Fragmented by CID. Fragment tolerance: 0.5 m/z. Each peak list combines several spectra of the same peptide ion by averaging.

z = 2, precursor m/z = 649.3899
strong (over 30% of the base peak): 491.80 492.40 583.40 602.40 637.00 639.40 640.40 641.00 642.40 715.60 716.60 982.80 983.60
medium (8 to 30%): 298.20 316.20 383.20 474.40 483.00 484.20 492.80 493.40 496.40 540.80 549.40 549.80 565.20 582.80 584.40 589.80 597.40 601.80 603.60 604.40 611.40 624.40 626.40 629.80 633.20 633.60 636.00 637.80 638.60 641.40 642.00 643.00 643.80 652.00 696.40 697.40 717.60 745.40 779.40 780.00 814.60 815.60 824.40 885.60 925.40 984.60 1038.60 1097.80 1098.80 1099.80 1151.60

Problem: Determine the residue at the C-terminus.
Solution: Lysine [K].

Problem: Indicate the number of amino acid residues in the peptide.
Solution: Number of residues: 12.

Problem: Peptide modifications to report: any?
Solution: None to report.

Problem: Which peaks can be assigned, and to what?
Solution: 715.60 -> y_6+, 982.80 -> y_9+, 491.80 -> y_9++, 640.40 -> prec-H2O++, 583.40 -> b_6+, 716.60 -> y_6+ iso1, 602.40 -> y_5+, 549.40 -> y_10++, 696.40 -> b_7+, 474.40 -> y_4+, 1097.80 -> y_10+, 814.60 -> y_7+, 298.20 -> b_3-H2O+, 584.40 -> b_6+ iso1, 316.20 -> b_3+, 1098.80 -> y_10+ iso1, 885.60 -> y_8+, 697.40 -> b_7+ iso1, 815.60 -> y_7+ iso1, 1151.60 -> b_11+, 824.40 -> b_8+, 1038.60 -> b_10+, 925.40 -> b_9+

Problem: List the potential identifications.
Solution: LSDPAVLQTLIK [almost certain]